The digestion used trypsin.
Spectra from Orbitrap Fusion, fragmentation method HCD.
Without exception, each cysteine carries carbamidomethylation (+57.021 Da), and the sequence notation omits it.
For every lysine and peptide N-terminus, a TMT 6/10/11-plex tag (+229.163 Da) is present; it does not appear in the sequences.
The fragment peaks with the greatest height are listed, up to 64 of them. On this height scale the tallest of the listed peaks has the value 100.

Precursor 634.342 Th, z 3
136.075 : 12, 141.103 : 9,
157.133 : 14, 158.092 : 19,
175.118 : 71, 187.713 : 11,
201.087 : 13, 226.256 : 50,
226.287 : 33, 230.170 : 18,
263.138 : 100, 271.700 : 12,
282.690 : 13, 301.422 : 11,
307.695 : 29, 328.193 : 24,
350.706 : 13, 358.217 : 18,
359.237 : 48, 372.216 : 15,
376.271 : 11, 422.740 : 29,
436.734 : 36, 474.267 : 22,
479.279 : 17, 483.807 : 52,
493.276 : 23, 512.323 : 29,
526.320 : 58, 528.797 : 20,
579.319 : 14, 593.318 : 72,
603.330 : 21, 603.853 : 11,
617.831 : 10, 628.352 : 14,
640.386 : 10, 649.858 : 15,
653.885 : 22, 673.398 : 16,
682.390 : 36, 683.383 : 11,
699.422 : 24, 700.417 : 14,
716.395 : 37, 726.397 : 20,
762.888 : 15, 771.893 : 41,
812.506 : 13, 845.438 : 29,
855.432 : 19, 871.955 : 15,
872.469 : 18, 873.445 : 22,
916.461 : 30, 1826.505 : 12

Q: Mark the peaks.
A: 175.12 y1 +R, 359.24 y3 +AL, 474.27 y4 +D, 716.40 y6 +LE, 845.44 y7 +E, 916.46 y8 +A, 307.70 b3++ +LRD, 372.22 b4++ +E, 872.47 b5 +E, 436.73 b5++, 493.28 b6++ +L, 528.80 b7++ +A, 593.32 b8++ +E, 649.86 b9++ +L, 771.89 b11++ +ED, 158.09 y1-NH3, 726.40 b4-NH3, 855.43 b5-NH3, 762.89 b11-H2O++, 201.09 internal AE, 230.17 tag ion

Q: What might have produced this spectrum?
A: LRDEELAELEDALR (99%)